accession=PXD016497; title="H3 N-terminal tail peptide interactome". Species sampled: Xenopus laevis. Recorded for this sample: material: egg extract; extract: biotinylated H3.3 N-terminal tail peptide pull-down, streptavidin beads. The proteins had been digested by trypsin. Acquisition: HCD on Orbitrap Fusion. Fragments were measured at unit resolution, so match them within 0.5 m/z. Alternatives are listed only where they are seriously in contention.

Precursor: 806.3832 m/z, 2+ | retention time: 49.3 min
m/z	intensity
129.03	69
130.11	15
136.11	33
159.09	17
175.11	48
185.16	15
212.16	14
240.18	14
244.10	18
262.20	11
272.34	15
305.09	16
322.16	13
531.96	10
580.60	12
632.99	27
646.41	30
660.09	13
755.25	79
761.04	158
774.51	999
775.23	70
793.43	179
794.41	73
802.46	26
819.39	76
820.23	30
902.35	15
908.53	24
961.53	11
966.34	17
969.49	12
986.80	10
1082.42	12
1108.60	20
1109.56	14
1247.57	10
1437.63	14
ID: M(ox)AERAEDFPNLFR
Assignment confidence: very high, 99%
PTMs: oxidation on M1 | Error: +0.4 ppm | Bonds covered: 7 of 12 | Protein: acetyl-CoA carboxylase (LOC108715603, A0A1L8HZX3) | Species: Xenopus laevis | Observed mass: 1610.752 Da
Assigned peaks: 793.43: y6, 819.39: b7, 794.41: y6+i, 175.11: y1, 646.41: y5, 820.23: b7+i, 632.99: y10²⁺, 802.46: b7-NH3, 908.53: y7, 1108.60: y9, 1437.63: b12, 1109.56: y9+i, 322.16: y2